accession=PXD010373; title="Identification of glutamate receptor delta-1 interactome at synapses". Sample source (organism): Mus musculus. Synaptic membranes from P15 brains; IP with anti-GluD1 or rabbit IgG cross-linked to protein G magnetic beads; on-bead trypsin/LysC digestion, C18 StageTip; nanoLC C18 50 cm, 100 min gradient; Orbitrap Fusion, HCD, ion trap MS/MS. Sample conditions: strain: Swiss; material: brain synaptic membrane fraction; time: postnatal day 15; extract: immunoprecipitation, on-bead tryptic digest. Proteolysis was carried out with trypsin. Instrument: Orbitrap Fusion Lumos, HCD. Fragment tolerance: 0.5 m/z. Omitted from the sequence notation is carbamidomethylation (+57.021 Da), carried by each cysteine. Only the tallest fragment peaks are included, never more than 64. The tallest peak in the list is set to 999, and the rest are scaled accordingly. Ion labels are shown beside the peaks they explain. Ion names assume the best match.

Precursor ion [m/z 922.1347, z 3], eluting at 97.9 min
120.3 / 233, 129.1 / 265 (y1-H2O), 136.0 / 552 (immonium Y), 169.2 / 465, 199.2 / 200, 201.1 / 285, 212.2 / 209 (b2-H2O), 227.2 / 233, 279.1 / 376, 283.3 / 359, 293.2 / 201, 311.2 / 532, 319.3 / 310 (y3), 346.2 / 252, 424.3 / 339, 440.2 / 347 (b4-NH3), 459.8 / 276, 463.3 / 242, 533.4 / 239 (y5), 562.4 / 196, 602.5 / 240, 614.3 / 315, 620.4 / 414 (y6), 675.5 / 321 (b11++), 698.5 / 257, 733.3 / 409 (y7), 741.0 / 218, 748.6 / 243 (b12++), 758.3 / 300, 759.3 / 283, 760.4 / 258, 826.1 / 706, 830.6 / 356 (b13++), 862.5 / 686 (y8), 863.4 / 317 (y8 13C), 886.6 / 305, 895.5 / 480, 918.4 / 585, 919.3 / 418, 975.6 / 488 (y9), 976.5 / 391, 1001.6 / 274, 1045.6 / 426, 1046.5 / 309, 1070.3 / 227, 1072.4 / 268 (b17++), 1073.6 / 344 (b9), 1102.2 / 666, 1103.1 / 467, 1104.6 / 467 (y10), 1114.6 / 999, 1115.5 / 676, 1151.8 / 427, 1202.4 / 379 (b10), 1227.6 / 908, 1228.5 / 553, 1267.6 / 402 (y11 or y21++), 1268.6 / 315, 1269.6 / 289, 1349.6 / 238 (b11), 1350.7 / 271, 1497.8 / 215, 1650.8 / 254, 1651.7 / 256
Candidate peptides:
1. KTLNPEFNEEFFYEIELSTLATK at M+1 | 90%
Mods: none; Theoretical neutral mass: 2762.3691 Da; Share of listed intensity explained: 31%; Measured neutral mass: 2763.382 Da (M+1 peak); Residues the ladder does not order: K1-E9, T19-L20, A21-K23